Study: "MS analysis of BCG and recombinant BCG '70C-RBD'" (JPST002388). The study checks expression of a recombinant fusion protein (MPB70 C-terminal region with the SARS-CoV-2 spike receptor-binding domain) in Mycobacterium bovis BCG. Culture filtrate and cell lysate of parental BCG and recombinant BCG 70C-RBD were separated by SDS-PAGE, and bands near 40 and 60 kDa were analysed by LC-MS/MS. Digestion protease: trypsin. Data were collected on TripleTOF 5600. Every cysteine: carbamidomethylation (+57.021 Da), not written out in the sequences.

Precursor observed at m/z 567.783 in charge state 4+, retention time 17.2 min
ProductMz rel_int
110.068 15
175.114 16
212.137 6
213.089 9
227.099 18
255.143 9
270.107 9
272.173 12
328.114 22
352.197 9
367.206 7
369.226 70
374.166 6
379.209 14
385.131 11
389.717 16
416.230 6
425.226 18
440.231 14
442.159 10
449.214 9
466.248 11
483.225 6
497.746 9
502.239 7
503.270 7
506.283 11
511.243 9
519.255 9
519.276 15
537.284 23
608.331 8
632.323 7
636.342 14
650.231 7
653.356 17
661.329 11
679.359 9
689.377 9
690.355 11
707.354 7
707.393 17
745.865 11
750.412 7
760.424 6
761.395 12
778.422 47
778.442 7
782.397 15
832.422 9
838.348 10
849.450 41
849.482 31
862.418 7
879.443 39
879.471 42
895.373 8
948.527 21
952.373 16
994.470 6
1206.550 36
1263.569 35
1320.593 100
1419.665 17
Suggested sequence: QLHSAVAAAVGGPDDPEFHPPR
Conf.: 99%
Other possibilities: -
Modifications: none; Molecular formula: C100H150N30O31; Monoisotopic mass: 2267.1083 Da; Intensity explained: 74%; Order not fixed by the main ion series: Q1-H3, P13-D14, P21-R22
Assignments: 272.173: y2 +PR, 369.226: y3 +P, 506.283: y4 +H, 653.356: y5 +F, 782.397: y6 +E, 879.443: y7 +P, 440.231: y7++, 994.470: y8 +D, 497.746: y8++, 1206.550: y10 +PD, 1263.569: y11 +G, 1320.593: y12 +G, 1419.665: y13 +V, 745.865: y14++ +A, 379.209: b3 +QLH, 466.248: b4 +S, 537.284: b5 +A, 636.342: b6 +V, 707.393: b7 +A, 778.422: b8 +A, 389.717: b8++, 849.450: b9 +A, 425.226: b9++, 948.527: b10 +V, 503.270: b11++ +G, 255.143: y2-NH3, 352.197: y3-NH3, 862.418: y7-NH3, 449.214: b4-NH3, 519.276: b5-H2O, 689.377: b7-H2O, 690.355: b7-NH3, 760.424: b8-H2O, 761.395: b8-NH3, 832.422: b9-NH3, 416.230: b9-H2O++, 213.089: int. PD, 270.107: int. GPD, 328.114: int. PDD, 110.068: imm(H)